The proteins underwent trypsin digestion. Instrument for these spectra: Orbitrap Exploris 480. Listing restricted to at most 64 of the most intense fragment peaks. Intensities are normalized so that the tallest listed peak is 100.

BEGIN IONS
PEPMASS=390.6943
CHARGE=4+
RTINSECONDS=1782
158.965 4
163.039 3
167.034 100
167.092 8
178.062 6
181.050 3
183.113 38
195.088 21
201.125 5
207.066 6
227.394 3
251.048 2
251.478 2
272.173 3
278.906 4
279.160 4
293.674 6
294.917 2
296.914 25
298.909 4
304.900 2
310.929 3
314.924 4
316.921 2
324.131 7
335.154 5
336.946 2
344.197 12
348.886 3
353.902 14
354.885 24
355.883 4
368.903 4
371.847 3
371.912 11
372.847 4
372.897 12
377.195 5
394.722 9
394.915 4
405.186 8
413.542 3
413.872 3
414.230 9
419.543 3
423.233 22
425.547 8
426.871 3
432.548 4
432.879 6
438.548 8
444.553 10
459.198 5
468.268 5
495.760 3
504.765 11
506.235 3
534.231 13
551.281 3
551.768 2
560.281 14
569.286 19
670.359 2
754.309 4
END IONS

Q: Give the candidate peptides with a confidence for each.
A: EVGHEYGTTTGRPR
Probability: 99%

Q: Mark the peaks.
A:
423.233,y(8)²⁺
569.286,y(10)²⁺
560.281,y(10)-H2O²⁺
534.231,b(5)-H2O
344.197,y(6)²⁺
504.765,y(9)²⁺
444.553,y(12)³⁺
394.722,y(7)²⁺
414.230,y(8)-H2O²⁺
425.547,y(11)³⁺
405.186,b(4)-H2O
324.131,internal-GHE
293.674,y(5)²⁺
201.125,a(2)
468.268,y(4)-NH3
754.309,b(7)-H2O
272.173,y(2)
495.760,y(9)-H2O²⁺
670.359,y(6)-NH3

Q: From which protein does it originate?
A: Adenylosuccinate synthetase (purA, Q04N48), residues 291 to 304.